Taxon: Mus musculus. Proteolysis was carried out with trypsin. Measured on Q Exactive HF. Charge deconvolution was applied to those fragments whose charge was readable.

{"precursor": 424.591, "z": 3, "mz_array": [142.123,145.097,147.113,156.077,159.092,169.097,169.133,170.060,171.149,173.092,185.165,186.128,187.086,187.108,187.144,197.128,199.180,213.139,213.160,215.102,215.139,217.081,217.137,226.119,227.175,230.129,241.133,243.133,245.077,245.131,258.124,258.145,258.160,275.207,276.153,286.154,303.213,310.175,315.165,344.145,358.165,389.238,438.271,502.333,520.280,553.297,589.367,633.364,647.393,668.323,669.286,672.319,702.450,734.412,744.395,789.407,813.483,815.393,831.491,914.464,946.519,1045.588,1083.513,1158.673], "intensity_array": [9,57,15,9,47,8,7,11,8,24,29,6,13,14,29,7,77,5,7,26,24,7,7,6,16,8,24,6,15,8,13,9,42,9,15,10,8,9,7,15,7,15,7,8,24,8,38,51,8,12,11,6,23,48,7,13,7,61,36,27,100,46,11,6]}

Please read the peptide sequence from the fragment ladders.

The precursor ion (m/z 424.591, charge 3+) has a neutral mass of 1270.751 Da.

y fragments, read from the C-terminus, starting with one water and one proton (19.018):
y1 147.113: +128.095 = K
y2 275.207: +128.094 = K
y4 502.333: +227.126 = a gap that fits A + R, or L/I + N, or Q + V (order open)
y5 589.367: +87.034 = S
y6 702.450: +113.083 = L/I
y7 831.491: +129.041 = E
y8 946.519: +115.028 = D
y9 1045.588: +99.069 = V
y10 1158.673: +113.085 = L/I
Last y -> MH+ (whole peptide): 113.09 = L/I

That gives LLVDELS{227.126}KK; these steps do not settle the rest. L stands for leucine or isoleucine, which have the same mass.

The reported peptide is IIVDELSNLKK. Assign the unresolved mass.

- NL: calculated 227.127, observed 227.126
The whole peptide comes to 1270.750 Da, against 1270.751 measured.

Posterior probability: 0.99
Matched peaks: y8 946.519, a2 199.180, y9 1045.588, y5 589.367, y7 831.491, y6 702.450, b2 227.175, y1 147.113, int VDE 344.145, y2 275.207, y4 502.333, y7-H2O 813.483, int LSN 315.165, y10 1158.673